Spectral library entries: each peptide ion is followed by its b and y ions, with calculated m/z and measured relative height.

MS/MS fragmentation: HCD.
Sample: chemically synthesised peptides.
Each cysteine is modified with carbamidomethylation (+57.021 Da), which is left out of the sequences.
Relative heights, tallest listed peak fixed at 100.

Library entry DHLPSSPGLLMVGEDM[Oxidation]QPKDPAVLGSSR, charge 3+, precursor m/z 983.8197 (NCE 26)
175.119 = 1 y1,
253.093 = 66 b2,
262.151 = 1 y2,
366.177 = 100 b3,
406.204 = 2 y4,
463.230 = 1 b4,
509.272 = 1 b10(2+),
519.289 = 3 y5,
550.262 = 2 b5,
563.814 = 3 y11(2+),
618.357 = 1 y6,
627.844 = 1 y12(2+),
637.294 = 4 b6,
701.361 = 4 y13(2+),
758.875 = 1 y14(2+),
786.447 = 16 y8,
791.368 = 1 b8,
823.396 = 1 y15(2+),
851.907 = 2 y16(2+),
901.474 = 3 y9,
904.452 = 1 b9,
966.961 = 2 y18(2+),
1017.536 = 1 b10,
1023.503 = 2 y19(2+),
1024.993 = 1 b19(2+),
1080.045 = 1 y20(2+),
1082.506 = 1 b20(2+),
1108.556 = 1 y21(2+),
1126.621 = 4 y11,
1148.577 = 1 b11,
1157.083 = 10 y22(2+),
1200.599 = 2 y23(2+),
1244.115 = 2 y24(2+),
1247.645 = 1 b12,
1292.641 = 49 y25(2+),
1349.183 = 4 y26(2+),
1401.715 = 1 y13,
1516.742 = 1 y14,
1548.736 = 1 b15,
1702.807 = 1 y16,
1801.875 = 1 y17,
1823.830 = 1 b17

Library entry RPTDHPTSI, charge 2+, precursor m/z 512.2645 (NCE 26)
132.102 = 1 y1,
219.134 = 8 y2,
254.161 = 2 b2,
304.151 = 5 b5(2+),
320.182 = 3 y3,
352.677 = 4 b6(2+),
355.209 = 1 b3,
385.688 = 1 y7(2+),
403.201 = 78 b7(2+),
417.234 = 56 y4,
446.717 = 38 b8(2+),
470.236 = 16 b4,
554.293 = 3 y5,
607.295 = 100 b5,
704.347 = 1 b6,
770.368 = 1 y7,
805.395 = 4 b7,
867.421 = 3 y8,
892.427 = 1 b8

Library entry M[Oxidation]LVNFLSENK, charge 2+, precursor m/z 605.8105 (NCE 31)
147.113 = 7 y1,
261.127 = 63 b2,
261.156 = 29 y2,
360.195 = 60 b3,
390.198 = 10 y3,
426.217 = 1 y7(2+),
474.238 = 5 b4,
477.230 = 53 y4,
590.314 = 30 y5,
621.307 = 8 b5,
734.391 = 2 b6,
737.383 = 29 y6,
821.423 = 1 b7,
851.426 = 100 y7,
950.494 = 95 y8,
1063.578 = 11 y9

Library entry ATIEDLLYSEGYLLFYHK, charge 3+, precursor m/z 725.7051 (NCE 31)
147.113 = 13 y1,
173.092 = 67 b2,
284.172 = 48 y2,
447.235 = 69 y3,
520.782 = 13 y8(2+),
594.303 = 84 y4,
628.819 = 17 y10(2+),
707.388 = 75 y5,
710.351 = 75 y11(2+),
766.893 = 40 y12(2+),
820.472 = 67 y6,
945.470 = 20 y15(2+),
983.535 = 18 y7,
1040.556 = 77 y8,
1169.599 = 15 y9,
1256.631 = 100 y10,
1419.694 = 82 y11

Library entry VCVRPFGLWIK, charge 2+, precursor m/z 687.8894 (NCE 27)
147.113 = 54 y1,
260.106 = 10 b2,
260.197 = 51 y2,
446.276 = 14 y3,
465.255 = 13 b8(2+),
515.276 = 14 b4,
558.295 = 53 b9(2+),
614.837 = 11 b10(2+),
638.355 = 12 y10(2+),
816.419 = 8 b7,
860.503 = 10 y7,
929.503 = 66 b8,
1115.582 = 100 b9,
1228.666 = 61 b10

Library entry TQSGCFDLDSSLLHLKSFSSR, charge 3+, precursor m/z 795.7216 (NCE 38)
175.119 = 38 y1,
230.114 = 100 b2,
262.151 = 9 y2,
317.146 = 14 b3,
349.183 = 18 y3,
374.167 = 3 b4,
481.264 = 26 y8(2+),
496.251 = 17 y4,
537.806 = 14 y9(2+),
583.283 = 71 y5,
594.348 = 5 y10(2+),
637.864 = 7 y11(2+),
681.380 = 23 y12(2+),
711.378 = 90 y6,
738.894 = 11 y13(2+),
795.436 = 25 y14(2+),
824.462 = 82 y7,
852.949 = 12 y15(2+),
926.484 = 14 y16(2+),
961.521 = 96 y8,
1035.010 = 4 y18(2+),
1074.605 = 45 y9,
1078.526 = 9 y19(2+),
1187.690 = 16 y10,
1274.722 = 13 y11,
1361.754 = 25 y12,
1476.781 = 20 y13,
1589.865 = 6 y14,
1704.891 = 5 y15

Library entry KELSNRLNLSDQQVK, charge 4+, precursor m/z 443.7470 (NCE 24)
147.113 = 8 y1,
246.181 = 5 y2,
251.653 = 1 y4(2+),
258.145 = 1 b2,
309.166 = 3 y5(2+),
319.182 = 1 b8(3+),
352.682 = 2 y6(2+),
356.877 = 1 b9(3+),
364.706 = 3 b6(2+),
371.229 = 1 b3,
374.240 = 6 y3,
385.888 = 4 b10(3+),
409.224 = 1 y7(2+),
421.248 = 7 b7(2+),
466.916 = 1 b12(3+),
478.270 = 100 b8(2+),
502.298 = 12 y4,
522.788 = 1 y9(2+),
534.812 = 65 b9(2+),
578.328 = 7 b10(2+),
600.838 = 1 y10(2+),
617.325 = 52 y5,
635.841 = 10 b11(2+),
657.860 = 1 y11(2+),
699.870 = 4 b12(2+),
704.357 = 19 y6,
763.900 = 3 b13(2+),
955.532 = 1 b8

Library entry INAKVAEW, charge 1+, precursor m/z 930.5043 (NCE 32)
228.134 = 45 b2,
299.171 = 51 b3,
427.266 = 36 b4,
526.335 = 100 b5,
597.372 = 43 b6,
632.340 = 15 y5,
703.377 = 8 y6,
726.414 = 35 b7,
817.420 = 4 y7

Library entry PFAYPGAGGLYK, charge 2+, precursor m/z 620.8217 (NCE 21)
147.113 = 2 y1,
245.128 = 36 b2,
310.176 = 3 y2,
316.166 = 42 b3,
381.711 = 1 y8(2+),
463.243 = 2 y9(2+),
479.229 = 53 b4,
537.303 = 2 y5,
572.295 = 3 y11(2+),
576.282 = 4 b5,
608.340 = 2 y6,
665.362 = 5 y7,
704.340 = 1 b7,
762.414 = 100 y8,
925.478 = 20 y9,
931.467 = 2 b10,
996.515 = 39 y10,
1094.531 = 1 b11,
1143.583 = 8 y11

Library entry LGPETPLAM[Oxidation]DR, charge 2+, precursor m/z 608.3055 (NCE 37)
171.113 = 5 b2,
175.119 = 24 y1,
268.166 = 3 b3,
290.146 = 4 y2,
359.681 = 17 y6(2+),
397.208 = 3 b4,
410.205 = 5 y7(2+),
437.181 = 4 y3,
498.256 = 1 b5,
508.218 = 15 y4,
523.253 = 5 y9(2+),
551.763 = 1 y10(2+),
595.309 = 1 b6,
621.302 = 11 y5,
718.355 = 100 y6,
819.403 = 29 y7,
948.445 = 11 y8,
1045.498 = 2 y9,
1102.520 = 3 y10

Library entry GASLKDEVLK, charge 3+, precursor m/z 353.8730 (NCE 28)
129.066 = 37 b2,
147.113 = 100 y1,
260.197 = 39 y2,
359.265 = 10 y3,
366.219 = 35 y6(2+),
422.761 = 23 y7(2+),
457.277 = 7 b5,
466.277 = 60 y8(2+),
488.308 = 15 y4,
603.335 = 52 y5,
731.430 = 75 y6

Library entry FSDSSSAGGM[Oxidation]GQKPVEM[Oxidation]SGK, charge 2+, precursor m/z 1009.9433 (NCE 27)
291.166 = 35 y3,
438.202 = 17 y4,
567.244 = 26 y5,
669.313 = 14 y13(2+),
704.832 = 14 y14(2+),
748.348 = 19 y15(2+),
763.365 = 100 y7,
791.864 = 18 y16(2+),
835.380 = 65 y17(2+),
891.460 = 26 y8,
892.893 = 27 y18(2+),
1076.541 = 27 y10,
1128.426 = 15 b12,
1256.521 = 19 b13,
1280.597 = 15 y12,
1337.619 = 43 y13,
1408.656 = 15 y14

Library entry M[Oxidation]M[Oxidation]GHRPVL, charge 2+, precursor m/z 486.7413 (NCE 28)
132.102 = 4 y1,
231.170 = 3 y2,
295.078 = 21 b2,
311.195 = 5 y5(2+),
323.133 = 5 b5(2+),
328.223 = 31 y3,
339.706 = 9 y6(2+),
352.100 = 4 b3,
371.660 = 4 b6(2+),
413.224 = 14 y7(2+),
421.194 = 48 b7(2+),
484.324 = 30 y4,
489.158 = 9 b4,
621.383 = 28 y5,
645.260 = 26 b5,
678.405 = 100 y6,
825.440 = 14 y7

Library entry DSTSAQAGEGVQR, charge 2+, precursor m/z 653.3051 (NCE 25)
175.119 = 18 y1,
203.066 = 5 b2,
303.178 = 15 y2,
304.114 = 6 b3,
402.246 = 6 y3,
422.717 = 11 y8(2+),
459.267 = 33 y4,
462.183 = 17 b5,
501.752 = 7 y10(2+),
552.276 = 25 y11(2+),
588.310 = 14 y5,
590.242 = 13 b6,
645.331 = 100 y6,
661.279 = 27 b7,
716.369 = 75 y7,
844.427 = 70 y8,
915.464 = 39 y9,
1002.496 = 25 y10